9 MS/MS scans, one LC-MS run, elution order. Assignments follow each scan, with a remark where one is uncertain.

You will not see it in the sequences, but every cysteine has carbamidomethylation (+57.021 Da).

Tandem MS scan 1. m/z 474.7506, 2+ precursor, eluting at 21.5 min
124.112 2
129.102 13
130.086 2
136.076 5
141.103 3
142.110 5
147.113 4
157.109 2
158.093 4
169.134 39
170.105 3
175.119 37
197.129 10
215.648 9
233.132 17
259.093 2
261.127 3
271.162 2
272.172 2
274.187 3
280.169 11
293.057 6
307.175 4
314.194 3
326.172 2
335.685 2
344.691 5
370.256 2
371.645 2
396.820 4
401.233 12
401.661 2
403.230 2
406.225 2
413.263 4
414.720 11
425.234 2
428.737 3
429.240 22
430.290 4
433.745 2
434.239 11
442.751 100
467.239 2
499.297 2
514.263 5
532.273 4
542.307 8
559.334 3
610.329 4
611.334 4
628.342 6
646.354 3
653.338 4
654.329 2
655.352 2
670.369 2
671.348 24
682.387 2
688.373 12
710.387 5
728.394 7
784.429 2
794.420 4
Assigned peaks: 175.119 -> y1 +R, 559.334 -> y4 +DLR, 280.169 -> y4++, 688.373 -> y5 +E, 344.691 -> y5++, 401.233 -> y6++ +L, 261.127 -> b2 +M(+15.99)L, 157.109 -> y1-H2O, 158.093 -> y1-NH3, 314.194 -> y2-NH3, 542.307 -> y4-NH3, 271.162 -> y4-H2O++, 670.369 -> y5-H2O, 671.348 -> y5-NH3, 335.685 -> y5-H2O++, 784.429 -> y6-NH3, 197.129 -> b2-CH4SO, 326.172 -> b3-CH4SO, 710.387 -> b6-CH4SO, 233.132 -> a2, 442.751 -> precursor-CH4SO++, 514.263 -> int. EDLR
Match: M(+15.99)LEDLRR, 0.65

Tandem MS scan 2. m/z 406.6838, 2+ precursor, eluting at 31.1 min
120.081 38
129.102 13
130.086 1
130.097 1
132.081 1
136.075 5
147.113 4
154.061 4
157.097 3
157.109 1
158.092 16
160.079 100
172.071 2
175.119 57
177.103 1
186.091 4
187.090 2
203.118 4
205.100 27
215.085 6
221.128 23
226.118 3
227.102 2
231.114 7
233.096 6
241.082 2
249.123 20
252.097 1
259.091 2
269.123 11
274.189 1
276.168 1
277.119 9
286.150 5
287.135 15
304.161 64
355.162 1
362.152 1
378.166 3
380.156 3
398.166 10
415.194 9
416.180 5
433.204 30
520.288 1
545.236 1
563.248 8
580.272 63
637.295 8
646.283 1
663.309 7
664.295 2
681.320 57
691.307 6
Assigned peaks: no assignments
Match: unknown

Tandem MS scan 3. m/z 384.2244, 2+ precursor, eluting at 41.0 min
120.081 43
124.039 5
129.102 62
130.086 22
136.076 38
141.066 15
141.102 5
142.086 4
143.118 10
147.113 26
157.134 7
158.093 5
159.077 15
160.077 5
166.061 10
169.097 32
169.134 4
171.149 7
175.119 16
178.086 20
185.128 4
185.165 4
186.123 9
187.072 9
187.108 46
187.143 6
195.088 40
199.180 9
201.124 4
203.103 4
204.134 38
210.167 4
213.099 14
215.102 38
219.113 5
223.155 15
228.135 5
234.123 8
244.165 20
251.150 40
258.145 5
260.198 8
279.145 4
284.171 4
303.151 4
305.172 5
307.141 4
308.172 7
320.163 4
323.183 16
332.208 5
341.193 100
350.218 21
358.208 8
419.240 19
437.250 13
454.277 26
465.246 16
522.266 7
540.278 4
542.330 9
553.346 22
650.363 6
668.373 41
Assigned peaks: 147.113 -> y1 +K, 542.330 -> y6, 465.246 -> b5, 522.266 -> b6 +G, 129.102 -> y1-H2O, 130.086 -> y1-NH3, 279.145 -> b3-H2O, 437.250 -> a5
Match: QPAAPGVK, 0.55 / VSPSIHK, 0.05
Different peptides fit this precursor.

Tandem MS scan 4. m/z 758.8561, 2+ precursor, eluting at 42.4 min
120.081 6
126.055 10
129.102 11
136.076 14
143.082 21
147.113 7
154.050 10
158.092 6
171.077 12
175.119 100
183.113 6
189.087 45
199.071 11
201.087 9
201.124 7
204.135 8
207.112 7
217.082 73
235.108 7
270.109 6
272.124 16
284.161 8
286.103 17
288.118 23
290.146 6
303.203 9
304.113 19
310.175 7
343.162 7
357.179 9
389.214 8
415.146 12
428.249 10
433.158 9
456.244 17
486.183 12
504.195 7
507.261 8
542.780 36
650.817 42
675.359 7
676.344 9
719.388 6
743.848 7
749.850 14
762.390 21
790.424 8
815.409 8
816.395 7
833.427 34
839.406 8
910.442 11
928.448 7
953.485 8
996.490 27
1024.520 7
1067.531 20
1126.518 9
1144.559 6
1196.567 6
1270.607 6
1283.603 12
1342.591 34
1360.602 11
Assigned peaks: 175.119 -> y1 +R, 290.146 -> y2 +D, 389.214 -> y3 +V, 507.261 -> y8++, 542.780 -> y9++ +A, 650.817 -> y11++ +SE, 217.082 -> b2 +SE, 304.113 -> b3 +S, 433.158 -> b4 +E, 504.195 -> b5 +A, 1342.591 -> b12, 158.092 -> y1-NH3, 675.359 -> y5-NH3, 762.390 -> y6-NH3, 833.427 -> y7-NH3, 996.490 -> y8-NH3, 1067.531 -> y9-NH3, 1196.567 -> y10-NH3, 1283.603 -> y11-NH3, 199.071 -> b2-H2O, 286.103 -> b3-H2O, 415.146 -> b4-H2O, 486.183 -> b5-H2O, 189.087 -> a2, 749.850 -> precursor-H2O++, 201.087 -> int. EA, 207.112 -> int. AY-CO, 235.108 -> int. AY, 270.109 -> int. SEA-H2O, 288.118 -> int. SEA, 120.081 -> immonium F, 136.076 -> immonium Y
Match: SESEAYASFRVDR, 0.98
Intensity explained: 69%

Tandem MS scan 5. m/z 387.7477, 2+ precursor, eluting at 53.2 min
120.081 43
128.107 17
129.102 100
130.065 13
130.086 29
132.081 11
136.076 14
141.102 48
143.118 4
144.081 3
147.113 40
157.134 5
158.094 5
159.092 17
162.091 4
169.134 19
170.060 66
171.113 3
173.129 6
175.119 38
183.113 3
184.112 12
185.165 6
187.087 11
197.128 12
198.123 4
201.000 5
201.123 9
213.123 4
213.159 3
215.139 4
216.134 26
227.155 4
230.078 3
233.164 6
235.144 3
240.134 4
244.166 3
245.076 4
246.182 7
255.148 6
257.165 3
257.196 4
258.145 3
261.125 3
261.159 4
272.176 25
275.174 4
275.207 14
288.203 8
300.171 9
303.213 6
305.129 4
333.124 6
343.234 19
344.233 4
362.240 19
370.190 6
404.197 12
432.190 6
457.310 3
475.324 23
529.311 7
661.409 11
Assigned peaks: 147.113 -> y1 +K, 275.207 -> y2 +K, 362.240 -> y3 +S, 475.324 -> y4 +I, 171.113 -> b2 +AV, 129.102 -> y1-H2O, 130.086 -> y1-NH3, 257.196 -> y2-H2O, 344.233 -> y3-H2O, 457.310 -> y4-H2O, 143.118 -> a2
Match: AVQISKK picked at isotope +1, 0.45 / KLTSGLR, 0.05
Different peptides fit this precursor.

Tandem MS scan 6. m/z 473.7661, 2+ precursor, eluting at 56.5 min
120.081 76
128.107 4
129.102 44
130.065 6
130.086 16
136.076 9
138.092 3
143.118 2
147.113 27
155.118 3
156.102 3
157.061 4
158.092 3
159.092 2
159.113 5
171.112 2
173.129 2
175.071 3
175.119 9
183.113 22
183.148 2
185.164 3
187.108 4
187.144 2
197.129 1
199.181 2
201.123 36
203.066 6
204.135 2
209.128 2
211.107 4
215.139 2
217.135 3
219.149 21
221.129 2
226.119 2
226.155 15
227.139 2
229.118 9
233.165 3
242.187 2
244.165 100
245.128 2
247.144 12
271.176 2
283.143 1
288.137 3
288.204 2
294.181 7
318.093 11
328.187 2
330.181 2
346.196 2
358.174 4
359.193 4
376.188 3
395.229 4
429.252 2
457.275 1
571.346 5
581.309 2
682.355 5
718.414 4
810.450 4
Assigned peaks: 147.113 -> y1 +K, 244.165 -> y2 +P, 359.193 -> y3 +D, 571.346 -> y5 +VI, 718.414 -> y6 +F, 229.118 -> b2 +EV, 376.188 -> b3 +F, 129.102 -> y1-H2O, 130.086 -> y1-NH3, 226.155 -> y2-H2O, 227.139 -> y2-NH3, 211.107 -> b2-H2O, 358.174 -> b3-H2O, 201.123 -> a2, 219.149 -> int. VF-CO, 247.144 -> int. VF, 328.187 -> int. VID, 120.081 -> immonium F
Match: EVFVIDPK, 0.70

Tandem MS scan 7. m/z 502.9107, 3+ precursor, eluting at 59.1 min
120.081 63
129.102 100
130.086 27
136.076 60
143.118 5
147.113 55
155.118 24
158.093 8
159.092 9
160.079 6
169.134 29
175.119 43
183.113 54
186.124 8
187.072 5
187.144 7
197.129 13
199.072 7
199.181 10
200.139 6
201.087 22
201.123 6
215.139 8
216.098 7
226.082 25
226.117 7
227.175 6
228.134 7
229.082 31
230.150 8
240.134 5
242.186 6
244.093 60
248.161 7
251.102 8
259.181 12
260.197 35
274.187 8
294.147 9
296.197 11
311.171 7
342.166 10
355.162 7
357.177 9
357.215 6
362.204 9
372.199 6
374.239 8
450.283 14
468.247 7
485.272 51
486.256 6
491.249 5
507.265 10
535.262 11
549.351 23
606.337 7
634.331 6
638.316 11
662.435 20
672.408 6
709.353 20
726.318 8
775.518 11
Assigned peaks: 175.119 -> y1 +R, 726.318 -> y6, 372.199 -> b3 +SRQ, 535.262 -> b4 +Y, 634.331 -> b5 +V, 158.093 -> y1-NH3, 507.265 -> a4, 606.337 -> a5, 120.081 -> immonium F, 136.076 -> immonium Y
Match: SRQYVFGSFMER, 0.60

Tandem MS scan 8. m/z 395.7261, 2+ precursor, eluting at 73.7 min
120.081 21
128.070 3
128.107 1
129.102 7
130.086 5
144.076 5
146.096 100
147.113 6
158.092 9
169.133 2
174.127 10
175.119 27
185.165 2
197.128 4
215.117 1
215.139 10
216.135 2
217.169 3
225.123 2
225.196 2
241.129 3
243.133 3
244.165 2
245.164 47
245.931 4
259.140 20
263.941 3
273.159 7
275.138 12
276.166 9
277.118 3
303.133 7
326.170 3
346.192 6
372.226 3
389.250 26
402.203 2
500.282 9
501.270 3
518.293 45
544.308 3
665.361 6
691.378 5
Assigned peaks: 147.113 -> y1 +K, 518.293 -> y5, 273.159 -> b3 +KGS, 372.226 -> b4 +V, 500.282 -> b5 +Q, 129.102 -> y1-H2O, 130.086 -> y1-NH3, 216.135 -> y2-H2O, 402.203 -> y4-NH3, 501.270 -> y5-NH3
Match: KGSVQGSK, 0.30

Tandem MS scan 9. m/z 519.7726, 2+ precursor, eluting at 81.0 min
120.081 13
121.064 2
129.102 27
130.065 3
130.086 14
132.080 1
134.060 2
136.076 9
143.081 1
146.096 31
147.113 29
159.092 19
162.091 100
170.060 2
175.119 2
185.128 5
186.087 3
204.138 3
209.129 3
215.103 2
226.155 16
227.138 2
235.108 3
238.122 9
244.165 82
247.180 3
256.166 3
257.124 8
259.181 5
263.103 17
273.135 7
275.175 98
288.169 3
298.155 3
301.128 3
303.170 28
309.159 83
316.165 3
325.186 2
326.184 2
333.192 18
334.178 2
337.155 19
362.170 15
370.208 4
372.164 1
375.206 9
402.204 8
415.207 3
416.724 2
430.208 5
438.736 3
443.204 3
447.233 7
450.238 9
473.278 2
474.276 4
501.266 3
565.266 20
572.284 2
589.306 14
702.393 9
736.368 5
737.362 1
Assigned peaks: no assignments
Match: unknown

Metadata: Cleavage enzyme: trypsin. The mass spectrometer used for acquisition was Q Exactive.